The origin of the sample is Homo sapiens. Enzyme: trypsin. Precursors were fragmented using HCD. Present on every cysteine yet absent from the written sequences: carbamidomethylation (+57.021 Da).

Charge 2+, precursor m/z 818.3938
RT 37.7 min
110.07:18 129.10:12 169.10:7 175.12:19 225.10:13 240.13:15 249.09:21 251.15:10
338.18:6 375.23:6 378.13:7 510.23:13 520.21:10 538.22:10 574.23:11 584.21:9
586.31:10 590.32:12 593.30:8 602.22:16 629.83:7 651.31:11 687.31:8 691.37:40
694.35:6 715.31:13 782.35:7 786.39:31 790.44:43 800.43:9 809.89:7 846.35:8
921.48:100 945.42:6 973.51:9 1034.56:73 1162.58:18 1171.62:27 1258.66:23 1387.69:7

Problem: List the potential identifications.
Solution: M(ox)TESHLMVTSQSLR
ID confidence: 99%

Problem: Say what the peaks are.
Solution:
  110.07 Imm-H
  175.12 y1
  225.10 int. SH
  249.09 b2
  251.15 int. HL
  338.18 int. SHL
  375.23 y3
  378.13 b3
  538.22 b5-CH4SO
  574.23 a5
  584.21 b5-H2O
  586.31 y10++
  590.32 y5
  602.22 b5
  629.83 y11++
  651.31 b6-CH4SO
  687.31 a6
  691.37 y6
  694.35 y12++
  715.31 b6
  782.35 b7-CH4SO
  786.39 prec-CH4SO++
  790.44 y7
  846.35 b7
  921.48 y8
  945.42 b8
  1034.56 y9
  1171.62 y10
  1258.66 y11
  1387.69 y12